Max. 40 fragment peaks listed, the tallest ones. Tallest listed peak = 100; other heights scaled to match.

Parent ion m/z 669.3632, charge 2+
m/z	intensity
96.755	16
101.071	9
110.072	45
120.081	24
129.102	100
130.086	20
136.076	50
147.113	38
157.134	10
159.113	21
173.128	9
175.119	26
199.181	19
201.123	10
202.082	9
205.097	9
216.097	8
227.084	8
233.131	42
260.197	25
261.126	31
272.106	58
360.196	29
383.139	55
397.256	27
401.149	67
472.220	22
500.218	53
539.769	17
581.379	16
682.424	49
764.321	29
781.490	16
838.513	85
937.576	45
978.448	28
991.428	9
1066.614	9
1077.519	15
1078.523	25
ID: C[+39.9949]KEVGVTALHIK
Confidence in the match: leaning, 75%
Runners-up: none in contention
Peak annotations:
- H immonium, 110.07
- y1-H2O, 129.10
- y1-NH3, 130.09
- y1, 147.11
- internal VT-CO, 173.13
- internal VT, 201.12
- y2, 260.20
- b2, 272.11
- b3-H2O, 383.14
- y3, 397.26
- b3, 401.15
- a4, 472.22
- b4, 500.22
- b10++, 539.77
- y5, 581.38
- y6, 682.42
- y7, 781.49
- y8, 838.51
- y9, 937.58
- y10, 1066.61
- b10, 1078.52

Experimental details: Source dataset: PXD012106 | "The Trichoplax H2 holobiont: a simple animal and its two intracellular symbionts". The biological source of the sample is Trichoplax sp. H2. Sample details: material: whole animals. enzyme=trypsin. Spectra were acquired by HCD fragmentation; the instrument was Q Exactive.